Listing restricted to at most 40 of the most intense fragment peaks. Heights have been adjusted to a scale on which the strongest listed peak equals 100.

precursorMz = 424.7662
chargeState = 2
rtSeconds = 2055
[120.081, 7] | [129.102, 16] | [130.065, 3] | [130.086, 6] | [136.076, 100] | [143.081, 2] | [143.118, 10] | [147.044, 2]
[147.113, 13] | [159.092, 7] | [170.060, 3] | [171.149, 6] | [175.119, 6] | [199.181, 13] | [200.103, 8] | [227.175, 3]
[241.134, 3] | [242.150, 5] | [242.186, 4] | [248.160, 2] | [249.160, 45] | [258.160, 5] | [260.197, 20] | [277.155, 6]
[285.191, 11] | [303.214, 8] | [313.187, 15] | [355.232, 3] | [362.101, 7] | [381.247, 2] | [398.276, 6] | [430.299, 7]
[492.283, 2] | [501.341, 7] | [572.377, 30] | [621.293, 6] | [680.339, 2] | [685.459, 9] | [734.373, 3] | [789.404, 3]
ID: YLAAGLLK
Confidence: 99%
PTMs: none; Precursor mass error: +1.3 ppm; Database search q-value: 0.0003; Protein match: Peroxisomal trans-2-enoyl-CoA reductase (Pecr, Q99MZ7); Measured neutral mass: 847.518 Da
Ion assignments: y1 at 147.113, y2 at 260.197, y4 at 430.299, y5 at 501.341, y6 at 572.377, y7 at 685.459, b2 at 277.155, y1-H2O at 129.102, y1-NH3 at 130.086, y2-H2O at 242.186, a2 at 249.160, AA internal at 143.081, LL-CO internal at 199.181, AAG internal at 200.103, LL internal at 227.175, AGL internal at 242.150, LAAG internal at 313.187, AGLL internal at 355.232, imm. Y at 136.076

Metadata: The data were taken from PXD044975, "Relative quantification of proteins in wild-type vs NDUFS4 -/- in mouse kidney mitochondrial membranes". The sample is from Mus musculus. Experimental condition: material: kidney mitochondrial membranes; genotype: wild type; health: healthy; time: age 4-5 weeks. The proteins had been digested by trypsin. Instrument = Q Exactive HF; fragmentation = HCD.